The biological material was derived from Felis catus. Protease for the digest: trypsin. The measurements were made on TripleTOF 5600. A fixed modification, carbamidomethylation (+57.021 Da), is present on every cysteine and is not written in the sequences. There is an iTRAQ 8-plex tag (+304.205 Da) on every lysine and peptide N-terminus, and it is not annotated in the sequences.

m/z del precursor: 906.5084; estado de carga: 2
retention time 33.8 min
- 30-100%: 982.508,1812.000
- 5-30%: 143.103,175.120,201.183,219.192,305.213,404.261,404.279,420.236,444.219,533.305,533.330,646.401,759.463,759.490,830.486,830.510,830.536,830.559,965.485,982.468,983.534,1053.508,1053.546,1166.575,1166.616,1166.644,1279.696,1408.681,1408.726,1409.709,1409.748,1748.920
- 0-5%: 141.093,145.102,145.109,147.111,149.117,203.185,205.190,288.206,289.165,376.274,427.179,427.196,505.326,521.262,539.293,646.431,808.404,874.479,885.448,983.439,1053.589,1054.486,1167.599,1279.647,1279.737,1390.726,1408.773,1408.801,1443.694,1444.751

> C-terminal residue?
Residue: arginine (R).

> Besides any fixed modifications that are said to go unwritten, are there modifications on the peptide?
No, none to report.

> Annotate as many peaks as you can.
175.120 → y1
305.213 → whole tag
404.279 → b1
427.196 → y4-NH3
444.219 → y4
505.326 → a2
533.330 → b2
646.401 → b3
759.490 → b4
830.536 → b5
885.448 → y9
965.485 → y10-NH3
982.508 → y10
1053.546 → y11
1166.616 → y12
1279.696 → y13
1390.726 → y14-H2O
1408.726 → y14

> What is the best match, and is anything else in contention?
VEILAPPTGSVPGDR
Probability correct: 99%

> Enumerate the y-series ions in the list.
y1, y4, y9, y10, y11, y12, y13 and y14.

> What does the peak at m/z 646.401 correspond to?
The m/z 646.401 peak is b3, meaning the first 3 residues (VEI), charge 1+.

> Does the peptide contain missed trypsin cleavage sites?
There are none.

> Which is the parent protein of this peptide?
tRNA-binding domain-containing protein (AIMP1, A0ABI7ZJ97), residues 242 to 256.